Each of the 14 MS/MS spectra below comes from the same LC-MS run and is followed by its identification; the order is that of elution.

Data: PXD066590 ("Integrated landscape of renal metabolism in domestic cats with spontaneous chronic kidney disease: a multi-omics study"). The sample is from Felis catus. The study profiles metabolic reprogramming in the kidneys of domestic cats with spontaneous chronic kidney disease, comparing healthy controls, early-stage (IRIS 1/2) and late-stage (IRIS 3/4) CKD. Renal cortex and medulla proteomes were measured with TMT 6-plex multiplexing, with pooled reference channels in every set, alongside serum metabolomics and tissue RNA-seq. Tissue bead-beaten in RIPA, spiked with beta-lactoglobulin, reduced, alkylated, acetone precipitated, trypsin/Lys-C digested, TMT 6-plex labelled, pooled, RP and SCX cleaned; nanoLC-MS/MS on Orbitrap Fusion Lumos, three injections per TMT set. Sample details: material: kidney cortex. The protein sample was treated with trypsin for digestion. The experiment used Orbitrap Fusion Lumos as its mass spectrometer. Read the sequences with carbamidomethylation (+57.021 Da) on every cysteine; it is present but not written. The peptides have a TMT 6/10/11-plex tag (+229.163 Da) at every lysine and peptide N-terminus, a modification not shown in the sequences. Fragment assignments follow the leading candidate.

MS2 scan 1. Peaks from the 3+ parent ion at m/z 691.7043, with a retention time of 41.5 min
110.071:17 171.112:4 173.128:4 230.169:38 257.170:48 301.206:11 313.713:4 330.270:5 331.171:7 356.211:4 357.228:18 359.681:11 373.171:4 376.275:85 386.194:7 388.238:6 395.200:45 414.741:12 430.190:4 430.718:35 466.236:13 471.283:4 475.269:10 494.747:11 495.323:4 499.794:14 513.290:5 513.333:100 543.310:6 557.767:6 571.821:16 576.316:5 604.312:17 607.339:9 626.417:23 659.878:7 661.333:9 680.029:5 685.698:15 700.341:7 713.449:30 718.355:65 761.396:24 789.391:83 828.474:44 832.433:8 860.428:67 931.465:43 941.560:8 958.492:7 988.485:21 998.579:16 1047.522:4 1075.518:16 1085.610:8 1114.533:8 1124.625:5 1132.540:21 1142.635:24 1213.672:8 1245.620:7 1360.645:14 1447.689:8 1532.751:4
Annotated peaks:
Imm-H: 110.071
internal-GL: 171.112
cleaved tag: 230.169
y2++: 257.170
b1: 301.206
y3++: 313.713
y4++: 357.228
internal-SGLD: 373.171
y1: 376.275
b2: 388.238
y5++: 414.741
y6++: 471.283
b3: 475.269
y2-H2O: 495.323
y7++: 499.794
y2: 513.333
y8++: 543.310
y9++: 571.821
a4: 576.316
b4: 604.312
y10++: 607.339
y3: 626.417
b5: 661.333
precursor-H2O+++: 685.698
b6-H2O: 700.341
y4: 713.449
b6: 718.355
a7: 761.396
b7: 789.391
y5: 828.474
a8: 832.433
b8: 860.428
b9: 931.465
y6: 941.560
b10: 988.485
y7: 998.579
a11: 1047.522
b11: 1075.518
y8: 1085.610
b12-H2O: 1114.533
y9-H2O: 1124.625
b12: 1132.540
y9: 1142.635
y10: 1213.672
b13: 1245.620
b14: 1360.645
b15: 1447.689
ID: ASSEGGAAAGSGLDSLHK 99%
Observed mass: 2072.091 Da

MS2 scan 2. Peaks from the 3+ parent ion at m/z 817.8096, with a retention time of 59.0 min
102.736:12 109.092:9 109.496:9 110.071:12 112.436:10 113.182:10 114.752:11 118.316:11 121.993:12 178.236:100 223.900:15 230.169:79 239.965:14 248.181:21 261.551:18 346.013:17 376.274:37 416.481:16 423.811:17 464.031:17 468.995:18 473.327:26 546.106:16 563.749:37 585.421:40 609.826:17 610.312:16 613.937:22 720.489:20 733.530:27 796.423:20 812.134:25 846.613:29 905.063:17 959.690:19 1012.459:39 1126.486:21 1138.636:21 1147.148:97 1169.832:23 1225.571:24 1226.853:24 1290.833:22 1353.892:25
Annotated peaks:
Imm-H: 110.071
cleaved tag: 230.169
y1: 376.274
y3++: 423.811
b8++: 563.749
y6++: 585.421
b3: 610.312
y7++: 613.937
y9++: 720.489
y2: 733.530
precursor-NH3+++: 812.134
y3: 846.613
y4: 959.690
b7: 1012.459
b8: 1126.486
y6: 1169.832
b9: 1225.571
y7: 1226.853
ID: HNEETGDNVGPLIIKK 99%
Observed mass: 2450.407 Da

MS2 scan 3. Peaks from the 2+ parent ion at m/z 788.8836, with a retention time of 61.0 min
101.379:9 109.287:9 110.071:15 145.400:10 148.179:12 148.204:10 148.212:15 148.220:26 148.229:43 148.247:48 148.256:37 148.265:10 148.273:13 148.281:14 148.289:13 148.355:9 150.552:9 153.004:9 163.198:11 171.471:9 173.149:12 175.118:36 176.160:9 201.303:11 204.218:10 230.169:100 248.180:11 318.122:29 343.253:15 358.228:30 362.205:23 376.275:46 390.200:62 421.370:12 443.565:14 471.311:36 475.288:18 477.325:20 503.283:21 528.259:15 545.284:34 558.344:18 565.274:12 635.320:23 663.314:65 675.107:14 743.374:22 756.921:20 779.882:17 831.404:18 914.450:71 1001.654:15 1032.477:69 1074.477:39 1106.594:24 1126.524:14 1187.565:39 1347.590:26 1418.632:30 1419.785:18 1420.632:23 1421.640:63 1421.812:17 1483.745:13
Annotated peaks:
y1: 175.118
cleaved tag: 230.169
y2-NH3: 318.122
a1: 362.205
b1: 390.200
a2: 475.288
b2: 503.283
y4-NH3: 528.259
y4: 545.284
a3: 635.320
b3: 663.314
precursor-H2O++: 779.882
b5: 831.404
y8: 914.450
b7: 1032.477
y9: 1074.477
y10: 1187.565
ID: CLCPASNPLCR 99%
Observed mass: 1575.753 Da

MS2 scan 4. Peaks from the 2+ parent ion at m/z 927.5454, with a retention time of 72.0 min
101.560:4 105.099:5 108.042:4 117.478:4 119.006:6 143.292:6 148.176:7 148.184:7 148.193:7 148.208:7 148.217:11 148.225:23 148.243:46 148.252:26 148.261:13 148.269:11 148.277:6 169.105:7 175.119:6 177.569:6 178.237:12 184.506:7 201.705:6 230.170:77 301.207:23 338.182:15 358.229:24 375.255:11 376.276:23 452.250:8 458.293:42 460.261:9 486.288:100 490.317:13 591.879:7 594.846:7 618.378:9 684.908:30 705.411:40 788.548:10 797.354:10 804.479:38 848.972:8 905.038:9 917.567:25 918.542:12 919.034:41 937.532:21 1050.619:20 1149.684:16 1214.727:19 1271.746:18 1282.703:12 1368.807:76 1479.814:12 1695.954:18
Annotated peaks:
cleaved tag: 230.170
b1: 301.207
b2: 358.229
y1: 376.276
internal-PGPSL: 452.250
a3: 458.293
b3: 486.288
y2: 490.317
y3: 618.378
y11++: 684.908
y4: 705.411
y5: 804.479
y6: 917.567
precursor-H2O++: 918.542
precursor-NH3++: 919.034
b8: 937.532
b9: 1050.619
b10: 1149.684
y9: 1214.727
y10: 1271.746
y11: 1368.807
ID: AGQPGPSLIVSQNK 99%
Observed mass: 1853.076 Da

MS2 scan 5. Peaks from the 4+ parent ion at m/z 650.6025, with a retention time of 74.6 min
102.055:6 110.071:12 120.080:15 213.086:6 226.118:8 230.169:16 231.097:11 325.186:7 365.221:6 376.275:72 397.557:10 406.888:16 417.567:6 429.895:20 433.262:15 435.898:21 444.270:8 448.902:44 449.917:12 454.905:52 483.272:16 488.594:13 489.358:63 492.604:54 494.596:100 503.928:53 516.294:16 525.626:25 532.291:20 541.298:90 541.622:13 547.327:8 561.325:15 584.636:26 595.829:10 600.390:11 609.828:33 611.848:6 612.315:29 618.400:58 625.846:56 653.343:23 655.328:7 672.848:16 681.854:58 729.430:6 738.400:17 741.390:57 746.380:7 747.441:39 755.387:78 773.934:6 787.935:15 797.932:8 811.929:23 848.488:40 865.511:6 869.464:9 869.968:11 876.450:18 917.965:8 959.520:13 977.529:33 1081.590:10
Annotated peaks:
Imm-E: 102.055
Imm-H: 110.071
Imm-F: 120.080
internal-ET-H2O: 213.086
cleaved tag: 230.169
internal-ET: 231.097
y4-H2O++: 365.221
y1: 376.275
b6+++: 406.888
b3++: 433.262
b7+++: 435.898
b8+++: 454.905
y2: 489.358
b9+++: 503.928
b5-H2O++: 532.291
b5++: 541.298
b10+++: 541.622
b11+++: 584.636
y3-H2O: 600.390
b6++: 609.828
y3: 618.400
b7++: 653.343
b8-H2O++: 672.848
b8++: 681.854
y4-H2O: 729.430
b9-H2O++: 746.380
y4: 747.441
b9++: 755.387
b10++: 811.929
y5: 848.488
b3: 865.511
b11++: 876.450
b12-H2O++: 917.965
y6-H2O: 959.520
y6: 977.529
b5: 1081.590
ID: KYDTDHSGFIETEELK 99%
Observed mass: 2598.381 Da

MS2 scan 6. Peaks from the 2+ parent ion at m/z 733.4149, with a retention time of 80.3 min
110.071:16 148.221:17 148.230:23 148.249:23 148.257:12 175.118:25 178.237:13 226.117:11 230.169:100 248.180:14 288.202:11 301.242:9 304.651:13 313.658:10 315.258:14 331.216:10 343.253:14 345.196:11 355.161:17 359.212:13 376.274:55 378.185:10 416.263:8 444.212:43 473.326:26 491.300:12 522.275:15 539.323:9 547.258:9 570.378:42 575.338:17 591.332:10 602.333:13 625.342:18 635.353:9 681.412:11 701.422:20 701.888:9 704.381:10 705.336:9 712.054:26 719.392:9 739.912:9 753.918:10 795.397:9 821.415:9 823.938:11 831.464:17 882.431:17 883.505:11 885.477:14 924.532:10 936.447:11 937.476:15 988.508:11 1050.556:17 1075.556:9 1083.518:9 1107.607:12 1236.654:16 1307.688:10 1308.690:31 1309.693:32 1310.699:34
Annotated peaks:
y1: 175.118
cleaved tag: 230.169
a1: 331.216
b1: 359.212
y3: 416.263
b2: 522.275
b3: 635.353
b4-H2O: 704.381
y8: 831.464
b7: 937.476
b8: 1050.556
y10: 1107.607
ID: EYISGSAILQR 90%
Observed mass: 1464.815 Da

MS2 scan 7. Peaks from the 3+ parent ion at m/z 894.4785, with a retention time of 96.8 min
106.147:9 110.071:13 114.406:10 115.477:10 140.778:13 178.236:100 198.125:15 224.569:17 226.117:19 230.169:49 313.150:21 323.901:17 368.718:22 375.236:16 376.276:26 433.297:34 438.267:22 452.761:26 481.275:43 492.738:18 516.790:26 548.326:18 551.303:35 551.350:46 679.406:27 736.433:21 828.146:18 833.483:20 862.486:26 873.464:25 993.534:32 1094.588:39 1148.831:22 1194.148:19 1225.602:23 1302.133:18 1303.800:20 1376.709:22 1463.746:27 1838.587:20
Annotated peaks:
Imm-H: 110.071
internal-PQ-CO: 198.125
internal-PQ: 226.117
cleaved tag: 230.169
b5++: 368.718
y3: 375.236
b2: 438.267
b7++: 452.761
b8++: 481.275
b9++: 516.790
b10-H2O++: 551.303
b3: 551.350
b4: 679.406
b5: 736.433
b6: 833.483
y9: 993.534
y10: 1094.588
y13: 1376.709
y14: 1463.746
ID: AHLQGPAGASVSGPQTSEAFAITVR 99%
Observed mass: 2680.414 Da

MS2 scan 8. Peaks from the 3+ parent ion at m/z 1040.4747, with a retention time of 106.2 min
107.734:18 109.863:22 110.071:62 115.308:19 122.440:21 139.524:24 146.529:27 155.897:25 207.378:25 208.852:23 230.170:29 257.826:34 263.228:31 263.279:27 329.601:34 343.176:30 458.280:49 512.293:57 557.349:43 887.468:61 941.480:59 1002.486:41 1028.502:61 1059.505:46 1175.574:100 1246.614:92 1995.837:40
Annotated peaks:
Imm-H: 110.071
cleaved tag: 230.170
b2: 458.280
y4: 512.293
b3: 557.349
b6: 887.468
y9: 941.480
b7: 1002.486
y10: 1028.502
b8: 1059.505
y11: 1175.574
y12: 1246.614
ID: EVVNSEDGSDCDLSHAFSGSLGDLHSR 90%
Observed mass: 3118.402 Da

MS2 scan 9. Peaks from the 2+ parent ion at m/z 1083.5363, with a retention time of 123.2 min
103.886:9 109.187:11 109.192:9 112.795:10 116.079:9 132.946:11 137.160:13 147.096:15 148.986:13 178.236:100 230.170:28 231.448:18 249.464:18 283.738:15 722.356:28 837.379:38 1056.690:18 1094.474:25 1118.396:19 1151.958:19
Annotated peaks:
cleaved tag: 230.170
b4: 722.356
b5: 837.379
b7: 1094.474
ID: FTEDDQEYQEYLK 90%
Observed mass: 2165.058 Da

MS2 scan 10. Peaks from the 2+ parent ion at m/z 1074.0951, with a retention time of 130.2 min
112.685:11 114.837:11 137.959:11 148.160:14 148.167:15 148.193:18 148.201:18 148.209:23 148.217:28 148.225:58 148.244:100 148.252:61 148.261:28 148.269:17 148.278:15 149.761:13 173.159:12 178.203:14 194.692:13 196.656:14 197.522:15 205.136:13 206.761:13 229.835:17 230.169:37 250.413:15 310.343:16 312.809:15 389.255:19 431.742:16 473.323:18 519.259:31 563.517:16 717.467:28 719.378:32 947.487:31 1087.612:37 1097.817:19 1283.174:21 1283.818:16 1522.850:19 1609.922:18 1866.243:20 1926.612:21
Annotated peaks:
cleaved tag: 230.169
b3: 519.259
y4: 717.467
b5: 719.378
b7: 947.487
y8: 1087.612
ID: SSDVTVELPSADLEVK 90%
Observed mass: 2146.176 Da

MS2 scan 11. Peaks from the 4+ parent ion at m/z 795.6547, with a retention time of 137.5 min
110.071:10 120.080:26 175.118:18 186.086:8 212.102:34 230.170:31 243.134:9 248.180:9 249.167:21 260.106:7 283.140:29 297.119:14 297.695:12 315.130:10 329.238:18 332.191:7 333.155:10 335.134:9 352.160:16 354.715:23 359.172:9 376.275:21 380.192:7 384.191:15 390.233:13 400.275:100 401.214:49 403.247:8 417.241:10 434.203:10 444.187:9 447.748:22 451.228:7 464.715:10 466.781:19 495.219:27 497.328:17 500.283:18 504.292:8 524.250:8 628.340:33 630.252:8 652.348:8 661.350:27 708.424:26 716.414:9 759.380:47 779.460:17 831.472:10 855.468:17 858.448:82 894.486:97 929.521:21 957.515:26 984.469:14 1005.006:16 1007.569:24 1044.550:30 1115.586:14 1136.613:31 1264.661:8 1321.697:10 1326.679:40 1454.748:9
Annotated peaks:
Imm-F: 120.080
y1: 175.118
internal-NA: 186.086
internal-PN: 212.102
cleaved tag: 230.170
internal-LE: 243.134
internal-MQ: 260.106
internal-PNA: 283.140
internal-EQG-H2O: 297.119
internal-EQG: 315.130
b1: 329.238
internal-QGF: 333.155
internal-VMQ: 359.172
y6++: 380.192
y3-NH3: 384.191
b2: 400.275
y3: 401.214
internal-PPNAD: 495.219
b3: 497.328
y4: 500.283
y5: 628.340
b5: 708.424
y6: 759.380
b6: 779.460
y7: 858.448
b7: 894.486
y8: 957.515
b8: 1007.569
y9: 1044.550
y10: 1115.586
b9: 1136.613
b10: 1264.661
b11: 1321.697
y12: 1326.679
y14: 1454.748
ID: VAPPNADLEQGFQEGAPNASVVMQVPER 99%
Observed mass: 3178.590 Da

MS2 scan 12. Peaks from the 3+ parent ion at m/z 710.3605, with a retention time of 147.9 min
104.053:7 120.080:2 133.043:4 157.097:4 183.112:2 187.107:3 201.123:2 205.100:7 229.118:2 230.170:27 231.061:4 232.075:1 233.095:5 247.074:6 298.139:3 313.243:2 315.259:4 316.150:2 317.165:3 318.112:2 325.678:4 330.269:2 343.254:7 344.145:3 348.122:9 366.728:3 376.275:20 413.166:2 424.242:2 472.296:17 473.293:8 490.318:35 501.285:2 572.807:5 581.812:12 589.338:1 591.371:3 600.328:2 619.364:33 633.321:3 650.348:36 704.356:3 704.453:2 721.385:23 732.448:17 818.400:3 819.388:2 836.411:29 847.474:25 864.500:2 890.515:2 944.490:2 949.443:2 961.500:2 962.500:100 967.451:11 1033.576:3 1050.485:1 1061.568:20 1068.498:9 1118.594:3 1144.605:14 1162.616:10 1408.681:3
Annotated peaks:
Imm-M: 104.053
Imm-F: 120.080
Imm-C(cam): 133.043
internal-VT-H2O: 183.112
internal-VT: 201.123
internal-TM-CO: 205.100
internal-LD: 229.118
cleaved tag: 230.170
internal-DD: 231.061
internal-AC: 232.075
internal-TM: 233.095
internal-MD: 247.074
internal-DVT-H2O: 298.139
a1: 315.259
internal-DVT: 316.150
y3-NH3++: 317.165
internal-MDA: 318.112
y3++: 325.678
b1: 343.254
internal-LDD: 344.145
internal-TMD: 348.122
y1: 376.275
b2: 472.296
y2-NH3: 473.293
y2: 490.318
a3: 591.371
b3: 619.364
y3-NH3: 633.321
y3: 650.348
precursor-H2O+++: 704.356
a4: 704.453
y4: 721.385
b4: 732.448
y5-H2O: 818.400
y5-NH3: 819.388
y5: 836.411
b5: 847.474
b6-H2O: 944.490
y6-H2O: 949.443
b6: 962.500
y6: 967.451
a7: 1033.576
y7-H2O: 1050.485
b7: 1061.568
y7: 1068.498
b8-H2O: 1144.605
b8: 1162.616
b10: 1408.681
ID: IEFLDDVTMDACNK 99%
Observed mass: 2128.060 Da

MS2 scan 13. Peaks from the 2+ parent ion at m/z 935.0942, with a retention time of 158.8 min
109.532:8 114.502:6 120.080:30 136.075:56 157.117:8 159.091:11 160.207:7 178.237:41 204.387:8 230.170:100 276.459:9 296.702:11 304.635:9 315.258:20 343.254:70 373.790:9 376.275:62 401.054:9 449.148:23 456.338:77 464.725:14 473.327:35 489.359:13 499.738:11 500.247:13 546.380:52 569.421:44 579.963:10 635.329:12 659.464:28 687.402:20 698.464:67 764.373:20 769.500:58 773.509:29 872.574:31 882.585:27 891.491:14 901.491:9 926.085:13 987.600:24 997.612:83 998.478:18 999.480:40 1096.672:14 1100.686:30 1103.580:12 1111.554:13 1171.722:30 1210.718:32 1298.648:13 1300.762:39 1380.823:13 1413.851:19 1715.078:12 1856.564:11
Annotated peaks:
cleaved tag: 230.170
a1: 315.258
b1: 343.254
y1: 376.275
b2: 456.338
y2: 489.359
y3: 546.380
b3: 569.421
y4: 659.464
b4: 698.464
b5: 769.500
y5: 773.509
y6: 872.574
b6: 882.585
precursor-H2O++: 926.085
y7: 987.600
b7: 997.612
b8: 1096.672
y8: 1100.686
y9: 1171.722
b9: 1210.718
y10: 1300.762
b11: 1380.823
y11: 1413.851
ID: LLIEALDVNIGIK 99%
Observed mass: 1868.174 Da

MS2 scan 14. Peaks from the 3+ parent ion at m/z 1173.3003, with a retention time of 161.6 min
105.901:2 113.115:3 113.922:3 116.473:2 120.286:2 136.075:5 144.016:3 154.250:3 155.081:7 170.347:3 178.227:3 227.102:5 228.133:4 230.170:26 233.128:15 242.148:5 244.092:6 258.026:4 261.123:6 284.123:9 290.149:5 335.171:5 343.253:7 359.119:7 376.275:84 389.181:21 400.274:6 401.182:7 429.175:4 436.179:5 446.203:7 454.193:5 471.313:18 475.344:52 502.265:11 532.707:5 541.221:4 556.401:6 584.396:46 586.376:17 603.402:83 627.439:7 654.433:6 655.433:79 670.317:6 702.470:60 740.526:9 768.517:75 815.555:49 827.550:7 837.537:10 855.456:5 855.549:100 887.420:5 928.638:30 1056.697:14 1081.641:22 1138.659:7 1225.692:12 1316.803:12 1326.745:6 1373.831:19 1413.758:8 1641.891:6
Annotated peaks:
Imm-Y: 136.075
internal-GP: 155.081
internal-PE: 227.102
internal-VQ: 228.133
cleaved tag: 230.170
internal-PY-CO: 233.128
internal-QL: 242.148
internal-DQ: 244.092
internal-PY: 261.123
internal-PEG: 284.123
b1: 343.253
internal-DQD: 359.119
y1: 376.275
internal-PYQ: 389.181
b2: 400.274
internal-GPYQ: 446.203
b3: 471.313
y2: 475.344
internal-PYQL: 502.265
a4: 556.401
b4: 584.396
y3-NH3: 586.376
y3: 603.402
a5: 627.439
b5: 655.433
y4: 702.470
a6: 740.526
b6: 768.517
y5: 815.555
a7: 827.550
b7-H2O: 837.537
b7: 855.549
y6: 928.638
y7: 1056.697
b9: 1081.641
b10: 1138.659
b11: 1225.692
y9: 1316.803
b12: 1326.745
y10: 1373.831
b15: 1641.891
ID: LGALALSPEGSTSLDQDMEGPYQLLVQVK 99%
Observed mass: 3516.879 Da